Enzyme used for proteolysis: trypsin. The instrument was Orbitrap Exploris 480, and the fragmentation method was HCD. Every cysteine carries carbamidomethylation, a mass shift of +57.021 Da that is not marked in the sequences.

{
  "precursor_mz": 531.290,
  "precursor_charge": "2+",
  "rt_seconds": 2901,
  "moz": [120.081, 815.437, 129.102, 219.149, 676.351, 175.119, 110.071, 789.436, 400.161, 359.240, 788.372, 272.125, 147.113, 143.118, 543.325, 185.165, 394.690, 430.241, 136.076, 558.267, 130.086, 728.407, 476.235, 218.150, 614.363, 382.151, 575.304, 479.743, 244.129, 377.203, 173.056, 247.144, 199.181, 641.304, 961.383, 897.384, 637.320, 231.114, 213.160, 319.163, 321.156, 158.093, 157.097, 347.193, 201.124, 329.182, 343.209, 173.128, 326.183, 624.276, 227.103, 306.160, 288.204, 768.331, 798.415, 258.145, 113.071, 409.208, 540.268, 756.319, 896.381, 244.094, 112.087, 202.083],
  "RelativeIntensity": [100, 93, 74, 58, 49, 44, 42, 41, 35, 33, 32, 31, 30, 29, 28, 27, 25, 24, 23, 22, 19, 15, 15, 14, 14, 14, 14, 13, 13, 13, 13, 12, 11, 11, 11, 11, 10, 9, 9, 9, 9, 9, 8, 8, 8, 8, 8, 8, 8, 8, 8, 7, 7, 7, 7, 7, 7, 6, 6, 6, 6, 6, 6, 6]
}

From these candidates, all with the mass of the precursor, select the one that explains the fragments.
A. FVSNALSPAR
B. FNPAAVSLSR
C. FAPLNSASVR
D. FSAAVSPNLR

Answer A: FVSNALSPAR. How many b and y ions does each candidate match? 8 for A, 1 for B, 1 for C and 3 for D.

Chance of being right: 99%
Ion assignments: imm. R-NH3 112.087, imm. F 120.081, y1-NH3 158.093, y1 175.119, a2 219.149, b2 247.144, y3-NH3 326.183, y3 343.209, y4 430.241, y5 543.325, y6 614.363, y7 728.407, b8-H2O 798.415, y8 815.437